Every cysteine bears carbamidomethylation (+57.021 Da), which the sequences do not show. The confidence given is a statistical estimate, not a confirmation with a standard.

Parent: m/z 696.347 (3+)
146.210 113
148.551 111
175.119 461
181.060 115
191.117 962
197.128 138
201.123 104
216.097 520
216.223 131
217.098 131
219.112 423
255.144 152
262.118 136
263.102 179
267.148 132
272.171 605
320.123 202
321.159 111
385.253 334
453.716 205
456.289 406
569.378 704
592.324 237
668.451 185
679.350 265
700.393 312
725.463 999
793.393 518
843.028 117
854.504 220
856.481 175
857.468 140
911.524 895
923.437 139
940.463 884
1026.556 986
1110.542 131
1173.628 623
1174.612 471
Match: SQFQGSSLAAAVFNSGGGFVR
ID confidence: very likely, 90%
Runners-up: n/a
PTMs: none | Formula: C92H139N27O29 | Calculated monoisotopic mass: 2086.0232 Da | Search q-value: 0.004 | Source protein: Oxidoreductase (ASPBRDRAFT_202264, A0A1L9UZY0) | Protein's organism: Aspergillus brasiliensis
Peak annotations: y1 at 175.119 | b2 at 216.097 | int. GGF at 262.118 | y6 at 592.324 | y7 at 679.350 | y8 at 793.393 | y9-NH3 at 923.437 | y9 at 940.463

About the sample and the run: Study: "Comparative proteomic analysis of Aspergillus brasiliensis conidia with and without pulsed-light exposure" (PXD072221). Sample organism: Aspergillus brasiliensis CBS 101740. The proteins underwent trypsin digestion. The mass spectrometer was Q Exactive HF.